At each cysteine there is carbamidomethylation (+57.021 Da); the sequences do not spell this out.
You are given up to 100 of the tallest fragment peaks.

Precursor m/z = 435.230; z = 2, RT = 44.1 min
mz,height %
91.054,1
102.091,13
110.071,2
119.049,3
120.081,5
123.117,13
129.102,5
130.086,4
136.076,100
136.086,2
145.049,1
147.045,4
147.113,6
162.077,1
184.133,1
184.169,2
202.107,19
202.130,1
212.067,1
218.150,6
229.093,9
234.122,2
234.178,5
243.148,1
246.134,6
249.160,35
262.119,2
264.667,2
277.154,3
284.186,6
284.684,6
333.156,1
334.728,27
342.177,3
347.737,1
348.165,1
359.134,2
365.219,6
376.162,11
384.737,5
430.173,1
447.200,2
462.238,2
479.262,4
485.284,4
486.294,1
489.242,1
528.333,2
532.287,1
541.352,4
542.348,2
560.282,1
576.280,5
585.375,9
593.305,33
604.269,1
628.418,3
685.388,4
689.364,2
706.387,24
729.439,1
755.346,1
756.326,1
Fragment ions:
- imm. F, 120.081
- y1-H2O, 129.102
- y1-NH3, 130.086
- imm. Y, 136.076
- y1, 147.113
- y2, 218.150
- internal NN, 229.093
- internal NF-CO, 234.122
- a2, 249.160
- internal NF, 262.119
- b2, 277.154
- internal NFA, 333.156
- internal LNN, 342.177
- y3, 365.219
- internal NNF, 376.162
- internal NNFA, 447.200
- y4-NH3, 462.238
- y4, 479.262
- internal LNNF, 489.242
- y5-NH3, 576.280
- y5, 593.305
- y6-NH3, 689.364
- y6, 706.387
Shortlist:
1) YLNNFAK	99%
Backbone bonds with an ion: 6 of 6
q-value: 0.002
Observed mass: 868.445 Da
Order taken from the database: none

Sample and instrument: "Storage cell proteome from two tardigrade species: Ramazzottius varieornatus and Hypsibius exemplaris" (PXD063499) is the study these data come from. Organisms in this study: Ramazzottius varieornatus and Hypsibius exemplaris. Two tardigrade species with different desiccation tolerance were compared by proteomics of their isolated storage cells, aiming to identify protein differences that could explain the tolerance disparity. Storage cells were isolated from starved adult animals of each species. The digest was prepared with trypsin. Setup: Orbitrap Exploris 480, HCD.